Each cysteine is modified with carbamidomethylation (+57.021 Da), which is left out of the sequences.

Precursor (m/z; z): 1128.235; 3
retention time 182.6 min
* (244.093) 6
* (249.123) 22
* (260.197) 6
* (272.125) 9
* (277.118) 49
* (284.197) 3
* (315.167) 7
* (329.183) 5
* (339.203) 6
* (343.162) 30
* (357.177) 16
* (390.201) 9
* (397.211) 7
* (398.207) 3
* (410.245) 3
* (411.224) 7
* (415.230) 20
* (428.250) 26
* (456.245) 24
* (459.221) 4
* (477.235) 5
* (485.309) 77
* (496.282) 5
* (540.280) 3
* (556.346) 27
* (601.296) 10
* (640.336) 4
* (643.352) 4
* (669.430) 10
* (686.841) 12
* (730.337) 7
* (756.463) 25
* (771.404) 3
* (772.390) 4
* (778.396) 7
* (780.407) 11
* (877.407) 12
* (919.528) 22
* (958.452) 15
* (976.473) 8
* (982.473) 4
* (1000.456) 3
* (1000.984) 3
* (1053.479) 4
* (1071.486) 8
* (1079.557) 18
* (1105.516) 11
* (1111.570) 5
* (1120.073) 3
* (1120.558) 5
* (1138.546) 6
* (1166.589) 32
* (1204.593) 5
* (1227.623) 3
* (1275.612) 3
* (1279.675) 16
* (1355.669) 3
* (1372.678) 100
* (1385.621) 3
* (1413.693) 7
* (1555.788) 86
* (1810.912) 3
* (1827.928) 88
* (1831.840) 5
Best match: GAKYVSHGATGKGN[+0.9840]DQVRFELSCYSLAPQIK [0.45]; GAKYVSHGATGKGNDQ[+0.9840]VRFELSCYSLAPQIK [0.30]; GAKYVSHGATGKGNDQVRFELSCYSLAPQIK isolated at M+1 [0.10]
From protein: Argininosuccinate synthase (ASS1, P00966)
Residues: 110-140
Peak labels (first sequence): {"244.093": "internal DQ", "249.123": "internal FE-CO", "260.197": "y2", "277.118": "internal FE", "339.203": "internal PQI", "343.162": "internal DQV", "390.201": "internal FEL", "477.235": "internal FELS", "485.309": "y4", "540.280": "y9^2+", "556.346": "y5", "640.336": "y11^2+", "669.430": "y6", "756.463": "y7", "778.396": "y13^2+", "919.528": "y8", "1079.557": "y9", "1166.589": "y10", "1279.675": "y11", "1555.788": "y13", "1827.928": "b18"}

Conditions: The analysed material came from Homo sapiens. Experimental condition: material: high-grade serous ovarian tumour tissue; clinical group: high-grade serous ovarian cancer. Fragmentation used: HCD.